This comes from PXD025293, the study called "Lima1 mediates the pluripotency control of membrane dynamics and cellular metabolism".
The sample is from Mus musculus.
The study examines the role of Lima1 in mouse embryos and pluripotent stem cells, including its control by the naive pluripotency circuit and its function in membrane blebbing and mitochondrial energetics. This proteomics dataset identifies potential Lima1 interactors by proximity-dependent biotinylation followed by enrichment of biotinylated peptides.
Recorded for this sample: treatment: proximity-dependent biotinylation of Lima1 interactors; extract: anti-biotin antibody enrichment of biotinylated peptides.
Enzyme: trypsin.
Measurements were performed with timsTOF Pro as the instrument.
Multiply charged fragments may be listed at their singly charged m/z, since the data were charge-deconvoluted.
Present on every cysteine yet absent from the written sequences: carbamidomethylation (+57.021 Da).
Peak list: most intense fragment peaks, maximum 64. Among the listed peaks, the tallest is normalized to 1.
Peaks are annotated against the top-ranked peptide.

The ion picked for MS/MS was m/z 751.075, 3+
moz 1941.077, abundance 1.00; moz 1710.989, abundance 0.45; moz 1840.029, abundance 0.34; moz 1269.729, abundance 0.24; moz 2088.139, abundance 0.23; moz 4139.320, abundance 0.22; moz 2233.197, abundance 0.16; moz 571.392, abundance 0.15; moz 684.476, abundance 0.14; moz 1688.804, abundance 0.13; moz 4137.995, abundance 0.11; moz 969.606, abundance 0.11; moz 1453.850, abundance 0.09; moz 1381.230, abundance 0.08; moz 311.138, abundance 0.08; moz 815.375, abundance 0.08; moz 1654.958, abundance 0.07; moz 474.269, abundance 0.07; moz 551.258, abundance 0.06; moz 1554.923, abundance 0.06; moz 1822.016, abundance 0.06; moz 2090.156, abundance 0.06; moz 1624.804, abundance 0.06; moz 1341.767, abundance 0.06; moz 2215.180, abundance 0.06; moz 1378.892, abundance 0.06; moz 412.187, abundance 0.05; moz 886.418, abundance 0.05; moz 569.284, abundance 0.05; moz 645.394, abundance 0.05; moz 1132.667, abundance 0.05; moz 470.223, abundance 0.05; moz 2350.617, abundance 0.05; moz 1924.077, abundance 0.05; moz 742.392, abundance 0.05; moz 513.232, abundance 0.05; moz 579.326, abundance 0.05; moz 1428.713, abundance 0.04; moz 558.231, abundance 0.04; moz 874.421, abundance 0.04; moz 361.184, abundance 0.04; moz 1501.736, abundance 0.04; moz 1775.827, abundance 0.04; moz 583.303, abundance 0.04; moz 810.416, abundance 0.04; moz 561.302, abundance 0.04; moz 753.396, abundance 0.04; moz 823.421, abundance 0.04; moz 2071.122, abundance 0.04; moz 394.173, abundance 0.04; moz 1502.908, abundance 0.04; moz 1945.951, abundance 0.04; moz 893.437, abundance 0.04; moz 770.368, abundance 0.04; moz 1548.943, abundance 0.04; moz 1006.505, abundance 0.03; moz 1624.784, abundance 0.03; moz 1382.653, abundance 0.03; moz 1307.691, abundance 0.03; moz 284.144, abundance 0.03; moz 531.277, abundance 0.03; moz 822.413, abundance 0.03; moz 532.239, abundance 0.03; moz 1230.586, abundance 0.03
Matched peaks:
571.392 y5
684.476 y6
969.606 y9
1132.667 y10
1269.729 y11
1453.850 y13
1710.989 y16
1840.029 y17
1941.077 y18
2088.139 y19
311.138 b2
412.187 b3
1822.016 y17-H2O
2071.122 y19-NH3
394.173 b3-H2O
893.437 b8-H2O
Best hit: YFTEGTVLAHYADVLGLLLR
Est. probability: 99%
Monoisotopic mass: 2250.2049 Da
Explained intensity: 54%
Source protein: Helicase-like transcription factor (Hltf, Q6PCN7)
Protein positions: 686-705
Organism: Mus musculus
Precursor neutral mass: 2250.203 Da